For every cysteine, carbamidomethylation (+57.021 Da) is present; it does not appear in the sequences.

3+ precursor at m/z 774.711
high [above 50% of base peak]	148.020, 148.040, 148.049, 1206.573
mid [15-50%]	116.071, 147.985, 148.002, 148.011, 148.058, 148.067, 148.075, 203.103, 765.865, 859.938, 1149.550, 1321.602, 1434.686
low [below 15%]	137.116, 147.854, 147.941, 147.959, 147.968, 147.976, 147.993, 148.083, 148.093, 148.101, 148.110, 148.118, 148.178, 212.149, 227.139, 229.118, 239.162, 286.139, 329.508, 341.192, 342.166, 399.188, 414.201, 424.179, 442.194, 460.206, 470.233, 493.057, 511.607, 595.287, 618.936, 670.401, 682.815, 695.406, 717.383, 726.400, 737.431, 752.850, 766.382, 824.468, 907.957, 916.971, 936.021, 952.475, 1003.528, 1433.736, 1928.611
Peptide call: VGDSTPVSEK[+8.0142]PVSAAVDANASESP (confidence 0.90)
Modified residues: a heavy SILAC label on K10
Formula: C90[13C]6H156N24[15N]2O40
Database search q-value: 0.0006
Protein match: Golgi reassembly-stacking protein 2 (GORASP2, Q9H8Y8)
Organism: Homo sapiens
Stretches of unproven order: V1-T5, P6-A15, V16-A18, S21-E22
Annotation: [(203.103, "y2"), (116.071, "y1"), (859.938, "b18^2+"), (717.383, "b15^2+"), (952.475, "b20^2+"), (916.971, "b19^2+"), (1433.736, "b15"), (907.957, "b19-18^2+"), (442.194, "b5-18"), (460.206, "b5")]

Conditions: organism=Homo sapiens. Conditions of this sample: strain: Jurkat T cells with heavy-labelled Raji B cells; material: PD-1-OST affinity-purified complexes from cell lysate; extract: Strep-Tactin affinity purification. The peptides come from proteins digested with trypsin. Recorded on Orbitrap Fusion Lumos. Charge deconvolution was applied to those fragments whose charge was readable.